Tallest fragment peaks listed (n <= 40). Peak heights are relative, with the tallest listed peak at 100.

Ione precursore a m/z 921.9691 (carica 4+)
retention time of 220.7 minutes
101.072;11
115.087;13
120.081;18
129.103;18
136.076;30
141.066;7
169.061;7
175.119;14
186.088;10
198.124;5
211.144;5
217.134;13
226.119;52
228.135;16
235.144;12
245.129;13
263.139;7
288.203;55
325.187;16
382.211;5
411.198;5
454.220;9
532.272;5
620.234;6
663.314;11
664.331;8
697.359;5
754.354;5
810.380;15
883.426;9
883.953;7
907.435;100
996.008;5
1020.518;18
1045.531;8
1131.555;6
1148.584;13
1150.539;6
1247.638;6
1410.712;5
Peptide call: ANPQVGVAFPHIKHNYEC[Carbamidomethyl]LVYVQLPFMEDLR
ID confidence: probable, 90%
Mods: carbamidomethylation on C18
Mass error: +2.5 ppm
Share of listed intensity explained: 84%
Organism: Homo sapiens
Neutral mass: 3683.847 Da
Peak labels: y7 = 907.435 | y2 = 288.203 | internal PQ = 226.119 | immonium Y = 136.076 | immonium F = 120.081 | y8 = 1020.518 | internal PQV = 325.187 | internal QV = 228.135 | y6 = 810.380 | y1 = 175.119 | internal FP-28 = 217.134 | y9 = 1148.584 | internal FP = 245.129 | internal VY-28 = 235.144 | immonium Q = 101.072 | y5 = 663.314 | b2 = 186.088 | y7^2 = 454.220 | b2-17 = 169.061 | internal VY = 263.139 | y9-17 = 1131.555 | y10 = 1247.638 | internal PFMED = 620.234 | b4 = 411.198 | internal PQVG = 382.211 | y4 = 532.272 | y11 = 1410.712 | internal PQ-28 = 198.124 | internal LP = 211.144

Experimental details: The sample comes from Homo sapiens. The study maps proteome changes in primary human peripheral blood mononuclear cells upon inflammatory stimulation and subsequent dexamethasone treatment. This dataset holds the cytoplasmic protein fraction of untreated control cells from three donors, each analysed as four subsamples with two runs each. The proteins underwent trypsin digestion. Frag. method: HCD.